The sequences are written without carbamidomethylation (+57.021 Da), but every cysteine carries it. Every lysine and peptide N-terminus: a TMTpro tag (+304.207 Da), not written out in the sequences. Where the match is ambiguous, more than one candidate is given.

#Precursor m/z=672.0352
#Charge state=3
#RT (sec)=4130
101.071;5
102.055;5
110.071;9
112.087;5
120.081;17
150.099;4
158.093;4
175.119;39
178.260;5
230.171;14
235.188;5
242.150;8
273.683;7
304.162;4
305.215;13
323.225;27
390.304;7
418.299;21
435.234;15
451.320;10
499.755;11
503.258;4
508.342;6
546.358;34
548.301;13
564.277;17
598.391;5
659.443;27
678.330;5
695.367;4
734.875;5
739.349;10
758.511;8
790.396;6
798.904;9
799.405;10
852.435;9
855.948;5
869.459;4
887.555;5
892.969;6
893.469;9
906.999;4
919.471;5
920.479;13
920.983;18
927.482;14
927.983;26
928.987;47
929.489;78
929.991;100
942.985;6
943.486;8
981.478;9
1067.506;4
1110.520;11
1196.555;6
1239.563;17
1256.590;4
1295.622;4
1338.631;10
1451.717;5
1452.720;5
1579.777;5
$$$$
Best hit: IQLVEEELD[Dehydrated]RAQER, 0.85
Monoisotopic mass: 2013.0816 Da; Precursor mass error: +1.1 ppm; Backbone bonds with an ion: 10 of 13; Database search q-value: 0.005; Order not shown by the fragments: L8-R10, A11-Q12
Ion assignments: 175.119 is y1; 304.162 is y2; 503.258 is y4; 869.459 is y7; 435.234 is y7²⁺; 499.755 is y8²⁺; 564.277 is y9²⁺; 1256.590 is y10; 678.330 is y11²⁺; 734.875 is y12²⁺; 798.904 is y13²⁺; 418.299 is b1; 546.358 is b2; 659.443 is b3; 758.511 is b4; 887.555 is b5; 158.093 is y1-NH3; 739.349 is y6-NH3; 852.435 is y7-NH3; 981.478 is y8-NH3; 1110.520 is y9-NH3; 1239.563 is y10-NH3; 1338.631 is y11-NH3; 1451.717 is y12-NH3; 1579.777 is y13-NH3; 790.396 is y13-NH3²⁺; 390.304 is a1; 101.071 is imm(Q); 102.055 is imm(E); 112.087 is imm(R-NH3); 305.215 is cleaved tag; 799.405 is y13²⁺ 13C; 1452.720 is y12-NH3 13C

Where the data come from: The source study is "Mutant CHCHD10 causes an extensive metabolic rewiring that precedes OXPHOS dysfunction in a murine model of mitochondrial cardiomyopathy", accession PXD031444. Derived from Mus musculus. Proteins were digested with trypsin. Tandem mass spectra were obtained on Orbitrap Fusion Lumos by means of HCD fragmentation.